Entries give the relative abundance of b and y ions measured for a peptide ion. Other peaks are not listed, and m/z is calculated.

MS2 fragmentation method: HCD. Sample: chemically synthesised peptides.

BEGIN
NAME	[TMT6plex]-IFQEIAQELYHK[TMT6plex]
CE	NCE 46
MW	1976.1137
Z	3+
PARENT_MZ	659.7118
257.171 (25%) = y2++,
338.703 (2%) = y3++,
343.254 (40%) = b1,
376.276 (76%) = y1,
490.323 (32%) = b2,
513.335 (43%) = y2,
618.381 (46%) = b3,
676.398 (16%) = y3,
747.424 (100%) = b4,
789.482 (5%) = y4,
860.508 (24%) = b5,
918.525 (2%) = y5,
931.545 (16%) = b6,
1059.604 (5%) = b7,
1117.620 (1%) = y7,
1188.646 (3%) = b8
END

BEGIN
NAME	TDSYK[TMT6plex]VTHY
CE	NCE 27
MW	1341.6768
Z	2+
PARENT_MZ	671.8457
217.082 (4%) = b2,
319.140 (78%) = y2,
412.721 (6%) = b5++,
420.188 (35%) = y3,
438.761 (9%) = y5++,
512.779 (7%) = b7++,
519.256 (13%) = y4,
520.292 (8%) = y6++,
563.808 (79%) = y7++,
581.309 (77%) = b8++,
621.322 (6%) = y8++,
824.435 (43%) = b5,
876.514 (8%) = y5,
923.504 (69%) = b6,
1024.551 (100%) = b7,
1126.609 (4%) = y7
END

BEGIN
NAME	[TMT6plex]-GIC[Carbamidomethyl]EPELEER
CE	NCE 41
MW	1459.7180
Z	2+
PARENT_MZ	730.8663
175.119 (97%) = y1,
287.192 (48%) = b1,
304.162 (95%) = y2,
400.276 (40%) = b2,
433.204 (6%) = y3,
451.217 (3%) = y7++,
546.288 (42%) = y4,
560.306 (45%) = b3,
675.331 (2%) = y5,
689.349 (100%) = b4,
772.384 (99%) = y6,
786.402 (9%) = b5,
901.426 (9%) = y7,
915.444 (89%) = b6,
1028.528 (16%) = b7,
1061.457 (20%) = y8,
1157.571 (17%) = b8,
1174.541 (8%) = y9
END

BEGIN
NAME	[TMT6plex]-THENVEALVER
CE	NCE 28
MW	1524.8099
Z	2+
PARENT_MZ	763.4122
175.119 (100%) = y1,
304.162 (8%) = y2,
331.218 (64%) = b1,
403.230 (9%) = y3,
405.719 (6%) = b5++,
468.277 (31%) = b2,
470.240 (23%) = b6++,
505.759 (99%) = b7++,
516.314 (5%) = y4,
562.301 (57%) = b8++,
587.351 (61%) = y5,
597.319 (47%) = b3,
598.307 (30%) = y10++,
611.835 (10%) = b9++,
676.356 (12%) = b10++,
711.362 (14%) = b4,
716.394 (17%) = y6,
810.431 (19%) = b5,
815.462 (13%) = y7,
929.505 (34%) = y8,
939.473 (36%) = b6,
1010.510 (14%) = b7,
1058.548 (27%) = y9,
1123.594 (17%) = b8,
1195.607 (39%) = y10,
1222.663 (6%) = b9,
1351.706 (22%) = b10
END

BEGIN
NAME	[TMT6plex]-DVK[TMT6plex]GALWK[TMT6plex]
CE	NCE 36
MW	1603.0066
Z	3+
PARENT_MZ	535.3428
281.681 (1%) = y2++,
345.197 (77%) = b1,
376.276 (61%) = y1,
401.265 (30%) = b3++,
429.776 (22%) = b4++,
444.266 (19%) = b2,
465.295 (83%) = b5++,
521.837 (86%) = b6++,
562.355 (74%) = y2,
580.881 (35%) = y6++,
614.876 (34%) = b7++,
630.416 (100%) = y7++,
675.439 (35%) = y3,
746.476 (12%) = y4,
803.498 (33%) = y5,
929.582 (11%) = b5,
1042.666 (11%) = b6,
1228.745 (3%) = b7
END

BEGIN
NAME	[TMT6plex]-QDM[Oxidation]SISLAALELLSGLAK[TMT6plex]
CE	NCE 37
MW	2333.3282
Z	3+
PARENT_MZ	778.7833
376.276 (100%) = y1,
447.313 (92%) = y2,
560.397 (23%) = y3,
617.418 (92%) = y4,
704.450 (77%) = y5,
707.323 (13%) = b4,
817.534 (32%) = y6,
820.407 (27%) = b5,
907.439 (20%) = b6,
1020.523 (19%) = b7,
1091.560 (23%) = b8,
1162.598 (47%) = b9,
1404.724 (13%) = b11
END